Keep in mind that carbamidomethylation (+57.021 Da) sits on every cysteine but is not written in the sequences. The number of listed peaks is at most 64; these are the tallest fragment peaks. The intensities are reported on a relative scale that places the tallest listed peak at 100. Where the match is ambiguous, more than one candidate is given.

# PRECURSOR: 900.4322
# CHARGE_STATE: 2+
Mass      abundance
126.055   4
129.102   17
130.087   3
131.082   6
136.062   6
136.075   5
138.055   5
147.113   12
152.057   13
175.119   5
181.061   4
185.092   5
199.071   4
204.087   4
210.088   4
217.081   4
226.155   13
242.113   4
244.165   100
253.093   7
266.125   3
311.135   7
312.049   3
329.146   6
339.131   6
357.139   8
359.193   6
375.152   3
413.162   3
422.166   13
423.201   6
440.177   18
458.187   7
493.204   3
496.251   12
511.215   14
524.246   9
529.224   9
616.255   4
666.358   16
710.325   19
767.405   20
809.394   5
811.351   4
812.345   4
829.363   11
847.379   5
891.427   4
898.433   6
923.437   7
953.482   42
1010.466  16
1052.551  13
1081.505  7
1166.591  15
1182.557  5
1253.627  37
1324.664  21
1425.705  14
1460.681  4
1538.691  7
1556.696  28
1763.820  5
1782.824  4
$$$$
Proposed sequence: ESGTTASNVWTGLHDPK (confidence 0.99)
Modifications: none
Elemental formula: C77H118N22O28
Calculated mass: 1798.8486 Da
Error: +0.7 ppm
Share of listed intensity explained: 66%
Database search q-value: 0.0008
From protein: Lithostathine-2 (Reg2, Q08731)
Taxon: Mus musculus
Precursor neutral mass: 1798.850 Da
Residues whose order the peaks leave open: E1-S2, G3-T4, G12-L13
Explained peaks: y2 (244.165), y8 (953.482), y11 (1253.627), b15 (1556.696), y12 (1324.664), y7 (767.405), y1-H2O (129.102), y6 (666.358), y10 (1166.591), y13 (1425.705), y2-H2O (226.155), y9 (1052.551), y4 (496.251), y1 (147.113), b9-H2O (829.363), b6-H2O (529.224), b4-H2O (357.139), b15-H2O (1538.691), internal-HD (253.093), b5-H2O (458.187), internal-GLHD (423.201), y3 (359.193), b9 (847.379), precursor-H2O++ (891.427), b2-H2O (199.071), b2 (217.081), b7-H2O (616.255), y1-NH3 (130.087), b4 (375.152)

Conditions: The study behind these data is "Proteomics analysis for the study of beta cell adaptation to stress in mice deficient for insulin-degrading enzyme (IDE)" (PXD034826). Sample: Mus musculus. Conditions of this sample: strain: NOD; material: pancreatic islets. Proteins were proteolysed with trypsin. MS used: timsTOF. Note that fragments of known charge are reported as if singly charged.